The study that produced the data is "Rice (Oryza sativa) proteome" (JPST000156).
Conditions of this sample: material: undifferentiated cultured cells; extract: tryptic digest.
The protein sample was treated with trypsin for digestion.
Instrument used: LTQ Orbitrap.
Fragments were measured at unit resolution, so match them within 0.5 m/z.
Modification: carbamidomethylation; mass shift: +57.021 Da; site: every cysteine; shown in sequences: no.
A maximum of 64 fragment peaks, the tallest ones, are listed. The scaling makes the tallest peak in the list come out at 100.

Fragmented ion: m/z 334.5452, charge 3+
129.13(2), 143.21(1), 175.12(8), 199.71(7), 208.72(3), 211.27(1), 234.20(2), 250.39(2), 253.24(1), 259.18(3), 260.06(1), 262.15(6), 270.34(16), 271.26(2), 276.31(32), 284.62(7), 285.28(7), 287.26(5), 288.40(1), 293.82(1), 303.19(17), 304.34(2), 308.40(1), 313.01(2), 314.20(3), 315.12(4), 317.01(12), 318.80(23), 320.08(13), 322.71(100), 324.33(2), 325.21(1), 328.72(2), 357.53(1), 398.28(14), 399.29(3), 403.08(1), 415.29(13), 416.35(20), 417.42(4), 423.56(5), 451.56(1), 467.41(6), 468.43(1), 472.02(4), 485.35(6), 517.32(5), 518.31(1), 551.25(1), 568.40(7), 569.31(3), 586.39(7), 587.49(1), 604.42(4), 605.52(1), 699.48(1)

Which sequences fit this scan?
RLQSTLKR
Match confidence: secure
Also possible: n/a

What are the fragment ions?
175.12 -> y(1)+ | 208.72 -> y(3)++ | 259.18 -> y(4)++ | 270.34 -> b(2)+ | 303.19 -> y(2)+ or y(5)++ | 398.28 -> b(3)+ | 416.35 -> y(3)+ | 417.42 -> y(3)+ isotope | 485.35 -> b(4)+ | 517.32 -> y(4)+ | 518.31 -> y(4)+ isotope | 568.40 -> b(5)-H2O+ | 586.39 -> b(5)+ | 587.49 -> b(5)+ isotope | 604.42 -> y(5)+ | 605.52 -> y(5)+ isotope